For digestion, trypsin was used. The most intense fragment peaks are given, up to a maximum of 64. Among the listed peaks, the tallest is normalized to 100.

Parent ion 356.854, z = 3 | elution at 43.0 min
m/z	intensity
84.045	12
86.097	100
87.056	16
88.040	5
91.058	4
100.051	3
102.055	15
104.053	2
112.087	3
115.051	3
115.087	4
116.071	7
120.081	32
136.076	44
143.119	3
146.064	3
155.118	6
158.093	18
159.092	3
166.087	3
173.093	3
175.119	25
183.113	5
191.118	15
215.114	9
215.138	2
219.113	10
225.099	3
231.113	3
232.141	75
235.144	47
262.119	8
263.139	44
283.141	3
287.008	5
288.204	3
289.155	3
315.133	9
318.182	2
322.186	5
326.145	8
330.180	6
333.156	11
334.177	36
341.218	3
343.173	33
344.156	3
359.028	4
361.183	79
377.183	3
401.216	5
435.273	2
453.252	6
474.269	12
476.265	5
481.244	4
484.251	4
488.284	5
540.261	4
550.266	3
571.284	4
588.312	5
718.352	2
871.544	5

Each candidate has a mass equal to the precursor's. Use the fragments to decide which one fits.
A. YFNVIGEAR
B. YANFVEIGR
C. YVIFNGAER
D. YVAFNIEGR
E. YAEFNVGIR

Choice D, YVAFNIEGR. A count of matched b and y ions gives 2 for A, 4 for B, 3 for C, 8 for D and 3 for E.

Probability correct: 0.99
Assigned peaks: 175.119 [y1], 232.141 [y2], 361.183 [y3], 474.269 [y4], 588.312 [y5], 263.139 [b2], 334.177 [b3], 481.244 [b4], 158.093 [y1-NH3], 215.114 [y2-NH3], 343.173 [y3-H2O], 344.156 [y3-NH3], 571.284 [y5-NH3], 718.352 [y6-NH3], 235.144 [a2], 453.252 [a4], 191.118 [int AF-CO], 219.113 [int AF], 262.119 [int FN], 318.182 [int VAF], 333.156 [int AFN], 84.045 [immonium E-H2O], 86.097 [immonium L/I], 87.056 [immonium N], 102.055 [immonium E], 112.087 [immonium R-NH3], 120.081 [immonium F], 136.076 [immonium Y]